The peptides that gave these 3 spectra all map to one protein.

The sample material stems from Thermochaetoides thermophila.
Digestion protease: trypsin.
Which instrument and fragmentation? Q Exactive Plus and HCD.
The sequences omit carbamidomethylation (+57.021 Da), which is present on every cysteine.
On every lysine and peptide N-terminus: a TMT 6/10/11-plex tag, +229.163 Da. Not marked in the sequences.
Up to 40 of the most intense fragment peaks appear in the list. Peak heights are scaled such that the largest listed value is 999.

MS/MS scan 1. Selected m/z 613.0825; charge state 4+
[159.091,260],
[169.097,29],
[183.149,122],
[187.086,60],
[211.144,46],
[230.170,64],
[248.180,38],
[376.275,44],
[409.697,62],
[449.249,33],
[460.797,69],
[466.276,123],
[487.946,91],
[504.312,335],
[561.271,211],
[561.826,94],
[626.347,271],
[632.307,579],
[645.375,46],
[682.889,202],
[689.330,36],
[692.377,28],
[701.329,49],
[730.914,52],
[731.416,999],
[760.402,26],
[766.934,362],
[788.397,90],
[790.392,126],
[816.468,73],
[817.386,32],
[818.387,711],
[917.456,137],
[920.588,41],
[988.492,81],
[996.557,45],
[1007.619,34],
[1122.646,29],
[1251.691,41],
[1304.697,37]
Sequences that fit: {"ESDAWVAPIEDSPKPPPR": "almost certain, 99%"}
Labelled peaks:
[159.091,260] [immonium W],
[169.097,29] [internal AP],
[183.149,122] [internal PI-CO],
[187.086,60] [?],
[211.144,46] [internal PI],
[230.170,64] [whole tag],
[248.180,38] [?],
[376.275,44] [?],
[409.697,62] [?],
[449.249,33] [y4-NH3],
[460.797,69] [y6²⁺],
[466.276,123] [y4],
[487.946,91] [y11³⁺],
[504.312,335] [y7²⁺],
[561.271,211] [b3],
[561.826,94] [y8²⁺],
[626.347,271] [y9²⁺],
[632.307,579] [b4],
[645.375,46] [?],
[682.889,202] [y10²⁺],
[689.330,36] [?],
[692.377,28] [?],
[701.329,49] [?],
[730.914,52] [?],
[731.416,999] [y11²⁺],
[760.402,26] [?],
[766.934,362] [y12²⁺],
[788.397,90] [?],
[790.392,126] [a5],
[816.468,73] [y13²⁺],
[817.386,32] [?],
[818.387,711] [b5],
[917.456,137] [b6],
[920.588,41] [y6],
[988.492,81] [b7],
[996.557,45] [?],
[1007.619,34] [y7],
[1122.646,29] [y8],
[1251.691,41] [y9],
[1304.697,37] [?]

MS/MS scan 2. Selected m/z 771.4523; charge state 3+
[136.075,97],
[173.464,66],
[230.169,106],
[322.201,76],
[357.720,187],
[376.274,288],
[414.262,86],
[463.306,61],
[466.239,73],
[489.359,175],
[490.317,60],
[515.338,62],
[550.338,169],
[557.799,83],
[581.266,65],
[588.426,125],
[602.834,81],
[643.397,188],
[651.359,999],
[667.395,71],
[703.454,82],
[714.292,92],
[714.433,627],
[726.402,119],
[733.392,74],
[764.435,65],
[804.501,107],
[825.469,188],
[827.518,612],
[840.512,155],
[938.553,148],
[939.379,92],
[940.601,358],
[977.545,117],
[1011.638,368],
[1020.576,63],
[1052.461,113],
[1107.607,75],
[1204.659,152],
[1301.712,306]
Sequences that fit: {"TLAQALLAPPSSETDVIK": "almost certain, 99%"}
Labelled peaks:
[136.075,97] [?],
[173.464,66] [?],
[230.169,106] [whole tag],
[322.201,76] [?],
[357.720,187] [?],
[376.274,288] [y1],
[414.262,86] [?],
[463.306,61] [?],
[466.239,73] [?],
[489.359,175] [y2],
[490.317,60] [?],
[515.338,62] [b3],
[550.338,169] [?],
[557.799,83] [?],
[581.266,65] [?],
[588.426,125] [y3],
[602.834,81] [y9²⁺],
[643.397,188] [b4],
[651.359,999] [y10²⁺],
[667.395,71] [?],
[703.454,82] [y4],
[714.292,92] [?],
[714.433,627] [b5],
[726.402,119] [?],
[733.392,74] [?],
[764.435,65] [?],
[804.501,107] [y5],
[825.469,188] [?],
[827.518,612] [b6],
[840.512,155] [?],
[938.553,148] [?],
[939.379,92] [?],
[940.601,358] [b7],
[977.545,117] [?],
[1011.638,368] [b8],
[1020.576,63] [y7],
[1052.461,113] [?],
[1107.607,75] [y8],
[1204.659,152] [y9],
[1301.712,306] [y10]

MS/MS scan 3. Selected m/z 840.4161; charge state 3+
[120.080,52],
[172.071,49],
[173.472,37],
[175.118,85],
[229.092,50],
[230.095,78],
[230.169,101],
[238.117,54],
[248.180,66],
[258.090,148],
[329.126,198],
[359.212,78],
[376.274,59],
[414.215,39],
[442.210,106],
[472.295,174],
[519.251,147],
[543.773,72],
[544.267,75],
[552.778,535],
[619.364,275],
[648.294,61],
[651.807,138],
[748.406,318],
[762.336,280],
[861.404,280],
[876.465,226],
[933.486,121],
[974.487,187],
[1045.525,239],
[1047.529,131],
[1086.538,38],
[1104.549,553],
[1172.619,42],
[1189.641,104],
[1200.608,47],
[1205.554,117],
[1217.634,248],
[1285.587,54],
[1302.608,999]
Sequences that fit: {"EIFEQGNGLPCALVNEGTGER": "almost certain, 99%"}
Labelled peaks:
[120.080,52] [immonium F],
[172.071,49] [internal GN],
[173.472,37] [?],
[175.118,85] [y1],
[229.092,50] [internal GNG],
[230.095,78] [internal PC-CO],
[230.169,101] [whole tag],
[238.117,54] [?],
[248.180,66] [?],
[258.090,148] [internal PC],
[329.126,198] [internal PCA],
[359.212,78] [b1],
[376.274,59] [?],
[414.215,39] [?],
[442.210,106] [internal LPCA],
[472.295,174] [b2],
[519.251,147] [y5],
[543.773,72] [?],
[544.267,75] [?],
[552.778,535] [?],
[619.364,275] [b3],
[648.294,61] [y6],
[651.807,138] [y12²⁺],
[748.406,318] [b4],
[762.336,280] [y7],
[861.404,280] [y8],
[876.465,226] [b5],
[933.486,121] [b6],
[974.487,187] [y9],
[1045.525,239] [y10],
[1047.529,131] [b7],
[1086.538,38] [b8-H2O],
[1104.549,553] [b8],
[1172.619,42] [?],
[1189.641,104] [a9],
[1200.608,47] [b9-NH3],
[1205.554,117] [y11],
[1217.634,248] [b9],
[1285.587,54] [y12-NH3],
[1302.608,999] [y12]

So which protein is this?
6-phosphogluconolactonase (CTHT_0025400, G0S5Y8, Chaetomium thermophilum).

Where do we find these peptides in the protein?
TLAQALLAPPSSETDVIK (50-67), ESDAWVAPIEDSPKPPPR (172-189), EIFEQGNGLPCALVNEGTGER (219-239).

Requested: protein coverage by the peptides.
The peptides cover 57 of the 261 residues, i.e. 22%.